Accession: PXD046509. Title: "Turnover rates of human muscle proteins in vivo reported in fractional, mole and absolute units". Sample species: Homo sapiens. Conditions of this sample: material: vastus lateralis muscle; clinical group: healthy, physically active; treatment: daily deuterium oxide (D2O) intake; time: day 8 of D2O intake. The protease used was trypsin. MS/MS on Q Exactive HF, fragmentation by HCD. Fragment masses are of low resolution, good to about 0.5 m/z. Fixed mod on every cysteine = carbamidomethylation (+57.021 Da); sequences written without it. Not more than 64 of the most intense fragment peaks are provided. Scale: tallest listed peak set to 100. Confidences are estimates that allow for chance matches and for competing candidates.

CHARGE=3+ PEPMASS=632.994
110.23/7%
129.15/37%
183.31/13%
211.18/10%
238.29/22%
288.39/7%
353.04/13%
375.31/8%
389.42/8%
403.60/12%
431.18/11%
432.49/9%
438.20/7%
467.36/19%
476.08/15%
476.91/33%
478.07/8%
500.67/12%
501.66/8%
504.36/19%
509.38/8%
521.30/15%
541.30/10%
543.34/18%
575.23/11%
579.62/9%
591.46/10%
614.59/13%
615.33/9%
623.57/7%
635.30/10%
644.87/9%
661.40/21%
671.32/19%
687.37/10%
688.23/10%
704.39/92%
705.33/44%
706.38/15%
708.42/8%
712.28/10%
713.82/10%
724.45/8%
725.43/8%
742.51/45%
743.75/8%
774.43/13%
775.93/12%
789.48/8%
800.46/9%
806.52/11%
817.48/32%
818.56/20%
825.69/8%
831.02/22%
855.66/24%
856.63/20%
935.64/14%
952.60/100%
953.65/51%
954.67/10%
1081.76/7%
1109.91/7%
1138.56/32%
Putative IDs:
* [Carbamyl]-GHHEAEIKPLAQSHATK - 0.70
* [Carbamyl]-GHHEAELKPLAQSHATK - 0.15
* anything else - 0.15
Mass alone cannot separate the I and L versions.
Ions assigned (best match):
* 952.60 = y9
* 704.39 = b6
* 953.65 = y9 iso1
* 742.51 = y7
* 705.33 = b6 iso1
* 129.15 = y1-H2O
* 476.91 = y9++
* 817.48 = b7
* 855.66 = y8
* 238.29 = b2
* 818.56 = b7 iso1
* 504.36 = b4
* 671.32 = y6
* 543.34 = y5
* 353.04 = b6++
* 575.23 = b5
* 541.30 = y10++
* 375.31 = b3
* 725.43 = y7-NH3
* 724.45 = y7-H2O
* 825.69 = b15++
* 288.39 = b5++
* 110.23 = Imm-H
* 438.20 = y4-H2O